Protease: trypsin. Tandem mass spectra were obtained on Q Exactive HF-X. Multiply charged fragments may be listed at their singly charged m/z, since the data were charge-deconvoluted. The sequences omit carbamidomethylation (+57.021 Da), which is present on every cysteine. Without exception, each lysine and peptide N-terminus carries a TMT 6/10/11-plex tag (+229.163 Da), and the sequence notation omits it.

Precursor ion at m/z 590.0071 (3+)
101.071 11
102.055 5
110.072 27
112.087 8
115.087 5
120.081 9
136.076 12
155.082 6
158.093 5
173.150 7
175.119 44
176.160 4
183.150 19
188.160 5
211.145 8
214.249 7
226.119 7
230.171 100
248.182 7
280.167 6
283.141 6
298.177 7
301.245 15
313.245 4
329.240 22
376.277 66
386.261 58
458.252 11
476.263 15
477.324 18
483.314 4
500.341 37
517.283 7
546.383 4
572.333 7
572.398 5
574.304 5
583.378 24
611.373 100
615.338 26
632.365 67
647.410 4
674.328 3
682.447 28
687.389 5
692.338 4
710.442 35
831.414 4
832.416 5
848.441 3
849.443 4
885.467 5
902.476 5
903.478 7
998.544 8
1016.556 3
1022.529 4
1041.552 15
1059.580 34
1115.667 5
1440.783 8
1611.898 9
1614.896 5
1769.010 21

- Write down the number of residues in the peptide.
  14 residues in total.

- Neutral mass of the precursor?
  Evaluating 3 × (m/z − 1.00728) gives 1766.999 Da.

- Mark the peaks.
  175.119 = y(1) +R; 632.365 = y(5); 848.441 = y(7) +SE; 329.240 = b(1) +V; 386.261 = b(2) +G; 483.314 = b(3) +P; 611.373 = b(4) +Q; 710.442 = b(5) +V; 158.093 = y(1)-NH3; 615.338 = y(5)-NH3; 831.414 = y(7)-NH3; 1041.552 = y(9)-NH3; 301.245 = a(1); 583.378 = a(4); 682.447 = a(5); 280.167 = PLS-H2O internal; 283.141 = GPQ internal; 298.177 = PLS internal; 458.252 = PGFR internal; 101.071 = Imm-Q; 102.055 = Imm-E; 112.087 = Imm-R-NH3; 120.081 = Imm-F; 230.171 = tag ion

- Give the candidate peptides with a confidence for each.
  VGPQVPLSEPGFRR
Est. probability: 0.99

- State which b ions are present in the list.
  b1, b2, b3, b4 and b5.